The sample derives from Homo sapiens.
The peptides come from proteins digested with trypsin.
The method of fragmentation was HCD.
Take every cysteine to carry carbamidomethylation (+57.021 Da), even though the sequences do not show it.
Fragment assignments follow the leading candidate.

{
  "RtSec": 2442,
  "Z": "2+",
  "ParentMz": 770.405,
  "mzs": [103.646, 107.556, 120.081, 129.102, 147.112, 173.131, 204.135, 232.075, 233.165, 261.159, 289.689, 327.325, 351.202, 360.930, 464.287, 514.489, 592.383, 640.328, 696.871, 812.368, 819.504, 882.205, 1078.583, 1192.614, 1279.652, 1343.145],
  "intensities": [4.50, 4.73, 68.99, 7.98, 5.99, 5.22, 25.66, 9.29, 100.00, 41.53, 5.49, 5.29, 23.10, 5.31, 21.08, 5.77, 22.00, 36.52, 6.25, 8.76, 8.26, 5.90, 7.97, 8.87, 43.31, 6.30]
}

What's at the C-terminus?
Lysine, written K.

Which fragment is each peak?
120.08 [imm. F] | 129.10 [y1-H2O] | 147.11 [y1] | 204.14 [y2] | 233.17 [a2] | 261.16 [b2] | 351.20 [y3] | 464.29 [y4] | 592.38 [y5] | 640.33 [y11++] | 696.87 [y12++] | 819.50 [y7] | 1192.61 [y10] | 1279.65 [y11]

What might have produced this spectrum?
FLSDEENLKLFGK [99%]